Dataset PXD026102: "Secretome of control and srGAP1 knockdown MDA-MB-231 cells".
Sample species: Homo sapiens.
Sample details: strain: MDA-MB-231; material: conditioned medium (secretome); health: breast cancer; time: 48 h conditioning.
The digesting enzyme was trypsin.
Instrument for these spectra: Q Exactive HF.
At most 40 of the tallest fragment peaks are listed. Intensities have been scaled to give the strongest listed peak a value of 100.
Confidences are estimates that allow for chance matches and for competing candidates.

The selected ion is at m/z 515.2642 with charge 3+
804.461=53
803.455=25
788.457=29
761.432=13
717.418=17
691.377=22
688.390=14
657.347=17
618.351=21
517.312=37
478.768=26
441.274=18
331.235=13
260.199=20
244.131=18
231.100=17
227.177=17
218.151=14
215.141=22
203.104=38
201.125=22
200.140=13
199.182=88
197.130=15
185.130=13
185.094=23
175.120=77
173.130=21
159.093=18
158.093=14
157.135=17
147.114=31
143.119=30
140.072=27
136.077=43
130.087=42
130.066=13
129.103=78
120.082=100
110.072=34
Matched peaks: 110.07 imm(H), 120.08 imm(F), 158.09 y1-NH3, 175.12 y1, 203.10 a2, 231.10 b2, 478.77 y7++, 657.35 y10++
Assignment: TEIEDFPRFPHR
Confidence: 90%
Modified residues: none
Elemental formula: C70H102N20O20
Explained intensity: 28%
Backbone bonds with an ion: 3 of 11
Organism: Homo sapiens
Observed mass: 1542.771 Da
Stretches of unproven order: T1-E2, I3-D5, F6-H11